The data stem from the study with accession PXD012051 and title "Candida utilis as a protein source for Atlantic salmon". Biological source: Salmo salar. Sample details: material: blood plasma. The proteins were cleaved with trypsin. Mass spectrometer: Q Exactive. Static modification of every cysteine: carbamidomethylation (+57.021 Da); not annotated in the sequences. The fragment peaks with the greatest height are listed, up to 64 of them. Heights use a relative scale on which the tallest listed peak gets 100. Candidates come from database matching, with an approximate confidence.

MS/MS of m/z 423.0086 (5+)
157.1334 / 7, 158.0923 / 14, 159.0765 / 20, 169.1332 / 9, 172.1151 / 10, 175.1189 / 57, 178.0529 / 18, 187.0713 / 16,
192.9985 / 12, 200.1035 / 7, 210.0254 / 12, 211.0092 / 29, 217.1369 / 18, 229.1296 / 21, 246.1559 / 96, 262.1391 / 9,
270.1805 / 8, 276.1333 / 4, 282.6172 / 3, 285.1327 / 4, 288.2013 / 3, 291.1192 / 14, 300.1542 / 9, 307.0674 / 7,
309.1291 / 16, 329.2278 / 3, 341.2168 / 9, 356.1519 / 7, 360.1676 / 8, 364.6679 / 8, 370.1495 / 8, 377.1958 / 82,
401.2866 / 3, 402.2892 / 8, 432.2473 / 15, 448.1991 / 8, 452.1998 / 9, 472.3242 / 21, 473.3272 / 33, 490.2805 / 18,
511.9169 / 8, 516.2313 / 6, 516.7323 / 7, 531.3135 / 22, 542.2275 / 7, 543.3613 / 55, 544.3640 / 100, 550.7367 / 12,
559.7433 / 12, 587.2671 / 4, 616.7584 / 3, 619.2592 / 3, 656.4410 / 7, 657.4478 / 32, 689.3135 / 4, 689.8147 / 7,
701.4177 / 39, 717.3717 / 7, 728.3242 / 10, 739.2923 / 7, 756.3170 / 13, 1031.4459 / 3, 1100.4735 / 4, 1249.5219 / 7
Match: GNHYFHFQSMKIMLMAR
Posterior probability: 99%
Molecular formula: C95H143N27O22S3 | Theoretical neutral mass: 2110.0063 Da | Precursor error: +0.1 ppm | Protein match: Hemopexin (hpxa, A0A1S3PQV6) | Observed mass: 2110.007 Da | Order not fixed by the main ion series: G1-H3, Y4-F5, I12-M13
Interpreted peaks:
157.1334 / 7 = n/a, 158.0923 / 14 = y1-NH3, 159.0765 / 20 = n/a, 169.1332 / 9 = n/a, 172.1151 / 10 = n/a, 175.1189 / 57 = y1, 178.0529 / 18 = n/a, 187.0713 / 16 = n/a,
192.9985 / 12 = n/a, 200.1035 / 7 = n/a, 210.0254 / 12 = n/a, 211.0092 / 29 = n/a, 217.1369 / 18 = n/a, 229.1296 / 21 = y2-NH3, 246.1559 / 96 = y2, 262.1391 / 9 = n/a,
270.1805 / 8 = n/a, 276.1333 / 4 = internal FQ, 282.6172 / 3 = n/a, 285.1327 / 4 = internal FH, 288.2013 / 3 = n/a, 291.1192 / 14 = b3-H2O, 300.1542 / 9 = n/a, 307.0674 / 7 = n/a,
309.1291 / 16 = b3, 329.2278 / 3 = n/a, 341.2168 / 9 = n/a, 356.1519 / 7 = n/a, 360.1676 / 8 = y3-NH3, 364.6679 / 8 = n/a, 370.1495 / 8 = b6-NH3++, 377.1958 / 82 = y3,
401.2866 / 3 = n/a, 402.2892 / 8 = n/a, 432.2473 / 15 = n/a, 448.1991 / 8 = internal HYF, 452.1998 / 9 = b7++, 472.3242 / 21 = n/a, 473.3272 / 33 = n/a, 490.2805 / 18 = y4,
511.9169 / 8 = n/a, 516.2313 / 6 = b8++, 516.7323 / 7 = b8++ isotope, 531.3135 / 22 = n/a, 542.2275 / 7 = n/a, 543.3613 / 55 = n/a, 544.3640 / 100 = n/a, 550.7367 / 12 = b9-H2O++,
559.7433 / 12 = b9++, 587.2671 / 4 = n/a, 616.7584 / 3 = n/a, 619.2592 / 3 = b5, 656.4410 / 7 = n/a, 657.4478 / 32 = n/a, 689.3135 / 4 = b11++, 689.8147 / 7 = n/a,
701.4177 / 39 = n/a, 717.3717 / 7 = y6-NH3, 728.3242 / 10 = a6, 739.2923 / 7 = b6-NH3, 756.3170 / 13 = b6, 1031.4459 / 3 = b8, 1100.4735 / 4 = b9-H2O, 1249.5219 / 7 = b10